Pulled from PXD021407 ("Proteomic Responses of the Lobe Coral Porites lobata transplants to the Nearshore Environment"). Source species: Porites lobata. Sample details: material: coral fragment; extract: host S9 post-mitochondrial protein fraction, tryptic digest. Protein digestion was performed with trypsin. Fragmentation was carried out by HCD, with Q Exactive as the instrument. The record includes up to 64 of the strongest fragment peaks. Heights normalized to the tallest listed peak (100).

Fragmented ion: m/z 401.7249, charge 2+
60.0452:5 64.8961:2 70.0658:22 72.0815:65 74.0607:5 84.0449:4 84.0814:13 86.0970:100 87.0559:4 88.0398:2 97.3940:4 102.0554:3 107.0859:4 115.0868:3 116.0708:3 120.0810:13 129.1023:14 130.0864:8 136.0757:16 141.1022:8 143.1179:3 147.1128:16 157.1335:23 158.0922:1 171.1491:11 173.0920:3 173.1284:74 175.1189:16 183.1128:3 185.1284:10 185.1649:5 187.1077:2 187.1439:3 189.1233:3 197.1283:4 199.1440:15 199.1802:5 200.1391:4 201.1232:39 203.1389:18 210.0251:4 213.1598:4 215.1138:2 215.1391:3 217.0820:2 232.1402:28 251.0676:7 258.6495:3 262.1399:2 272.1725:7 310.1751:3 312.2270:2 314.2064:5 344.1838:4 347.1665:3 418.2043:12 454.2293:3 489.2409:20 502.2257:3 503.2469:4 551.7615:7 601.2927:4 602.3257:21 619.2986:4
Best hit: SLLAADGR [99%]
Modifications: none
Elemental formula: C33H59N11O12
Mass error: +1.0 ppm
Share of listed intensity explained: 51%
Neutral mass: 801.435 Da
Order taken from the database: S1-L2
Annotation:
mz,ion
175.1189,y1
232.1402,y2
347.1665,y3
418.2043,y4
489.2409,y5
602.3257,y6
201.1232,b2
314.2064,b3
158.0922,y1-NH3
215.1138,y2-NH3
183.1128,b2-H2O
60.0452,a1
173.1284,a2
157.1335,LA-CO internal
185.1284,LA internal
86.0970,immonium L/I
88.0398,immonium D